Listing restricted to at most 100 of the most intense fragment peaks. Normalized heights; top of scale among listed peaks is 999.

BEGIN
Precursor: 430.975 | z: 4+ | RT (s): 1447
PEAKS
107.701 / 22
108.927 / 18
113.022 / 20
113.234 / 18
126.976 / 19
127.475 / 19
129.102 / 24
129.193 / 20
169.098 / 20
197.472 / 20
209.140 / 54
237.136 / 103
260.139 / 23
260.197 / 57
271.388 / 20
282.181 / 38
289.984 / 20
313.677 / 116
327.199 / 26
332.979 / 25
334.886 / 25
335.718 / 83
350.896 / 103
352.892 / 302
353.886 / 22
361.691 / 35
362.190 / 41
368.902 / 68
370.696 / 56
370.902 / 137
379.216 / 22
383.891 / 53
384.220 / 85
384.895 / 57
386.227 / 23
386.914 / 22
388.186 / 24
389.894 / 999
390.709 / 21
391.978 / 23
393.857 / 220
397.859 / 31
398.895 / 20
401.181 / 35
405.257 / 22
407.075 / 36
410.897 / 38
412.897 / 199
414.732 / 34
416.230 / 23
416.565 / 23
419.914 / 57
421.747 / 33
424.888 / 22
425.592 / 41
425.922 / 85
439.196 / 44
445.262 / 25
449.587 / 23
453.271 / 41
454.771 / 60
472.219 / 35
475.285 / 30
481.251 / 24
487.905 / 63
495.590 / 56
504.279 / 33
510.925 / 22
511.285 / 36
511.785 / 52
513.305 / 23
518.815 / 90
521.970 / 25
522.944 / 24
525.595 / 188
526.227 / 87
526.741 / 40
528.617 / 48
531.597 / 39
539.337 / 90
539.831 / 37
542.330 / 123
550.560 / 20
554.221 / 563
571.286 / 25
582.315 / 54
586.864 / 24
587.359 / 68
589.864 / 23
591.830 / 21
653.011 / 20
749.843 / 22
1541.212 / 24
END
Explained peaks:
260.20	y(2) +LK
542.33	y(5) +NPA
335.72	y(6)^2 +K
454.77	y(8)^2 +TH
518.82	y(9)^2 +K
389.89	y(10)^3 +M
495.59	y(13)^3 +SDD
528.62	y(14)^3 +V
237.14	b(2) +HV
439.20	b(4) +SD
554.22	b(5) +D
526.23	b(9)^2
393.86	b(10)^3 +K
487.91	b(13)^3 +NPA
525.60	b(14)^3 +L
129.10	y(1)-H2O
327.20	y(6)-NH3^2
209.14	a(2)
169.10	internal-PA
282.18	internal-PAL
481.25	internal-THKN
What it could be:
  HVSDDMKTHKNPALK, 99%
Elemental formula: C73H121N23O23S | Calculated monoisotopic mass: 1719.8726 Da | Explained intensity: 49% | Backbone bonds with an ion: 10 of 14 | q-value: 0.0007 | Organism: Homo sapiens | Order not shown by the fragments: S3-D4, T8-H9, N11-A13

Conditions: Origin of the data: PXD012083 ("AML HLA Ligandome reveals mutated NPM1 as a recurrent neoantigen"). The sample was taken from Homo sapiens. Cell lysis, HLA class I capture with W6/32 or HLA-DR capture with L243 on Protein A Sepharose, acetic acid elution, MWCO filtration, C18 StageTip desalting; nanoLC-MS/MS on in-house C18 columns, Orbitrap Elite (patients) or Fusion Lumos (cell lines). Sample conditions: material: peripheral blood mononuclear cells; clinical group: acute myeloid leukemia; extract: HLA-bound peptides (immunoprecipitation). The experiment did not involve protease digestion of the sample. The spectra were recorded with CID fragmentation.